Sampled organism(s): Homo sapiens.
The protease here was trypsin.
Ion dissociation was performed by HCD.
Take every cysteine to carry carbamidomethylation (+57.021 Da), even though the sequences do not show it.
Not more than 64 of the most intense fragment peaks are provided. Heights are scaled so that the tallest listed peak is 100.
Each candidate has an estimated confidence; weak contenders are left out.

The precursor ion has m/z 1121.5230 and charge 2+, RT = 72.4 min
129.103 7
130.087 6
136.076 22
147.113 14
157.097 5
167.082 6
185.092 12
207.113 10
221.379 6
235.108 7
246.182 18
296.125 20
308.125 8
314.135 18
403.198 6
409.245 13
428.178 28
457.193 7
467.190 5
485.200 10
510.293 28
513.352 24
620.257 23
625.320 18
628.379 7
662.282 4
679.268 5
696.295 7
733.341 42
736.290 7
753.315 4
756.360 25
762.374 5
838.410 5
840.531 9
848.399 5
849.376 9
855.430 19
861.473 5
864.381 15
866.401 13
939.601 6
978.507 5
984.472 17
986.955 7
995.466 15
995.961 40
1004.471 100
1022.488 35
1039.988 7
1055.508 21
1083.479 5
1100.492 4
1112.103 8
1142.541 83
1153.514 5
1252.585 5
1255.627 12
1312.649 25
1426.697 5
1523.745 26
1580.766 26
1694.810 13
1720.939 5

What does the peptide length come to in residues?
21 residues.

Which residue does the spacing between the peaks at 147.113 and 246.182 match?
The separation is 99.069, consistent with valine (V) at residue mass 99.068.

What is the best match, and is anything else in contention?
YAPSENGPNGISAEVMDTYVK
Chance of being right: 99%

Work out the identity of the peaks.
129.103 -> y1-H2O, 130.087 -> y1-NH3, 136.076 -> imm Y, 147.113 -> y1, 157.097 -> internal-PS-CO, 167.082 -> internal-PS-H2O, 185.092 -> internal-PS, 207.113 -> a2, 235.108 -> b2, 246.182 -> y2, 296.125 -> internal-PSE-H2O, 314.135 -> internal-PSE, 409.245 -> y3, 428.178 -> internal-PSEN, 485.200 -> internal-PSENG, 510.293 -> y4, 625.320 -> y5, 662.282 -> b6, 756.360 -> y6, 762.374 -> y14++, 838.410 -> y7-NH3, 855.430 -> y7, 984.472 -> y8, 995.466 -> y19-H2O++, 995.961 -> y19-NH3++, 1004.471 -> y19++, 1039.988 -> y20++, 1055.508 -> y9, 1083.479 -> b11-NH3, 1142.541 -> y10, 1255.627 -> y11, 1312.649 -> y12, 1426.697 -> y13, 1523.745 -> y14, 1580.766 -> y15, 1694.810 -> y16
Another precursor seems to contribute: GYSLVSGGTDNHLVLVDLRPK/2 at m/z 1120.61, with 308.125 -> b3, 513.352 -> y4, 628.379 -> y5, 840.531 -> y7, 939.601 -> y8, 1720.939 -> y16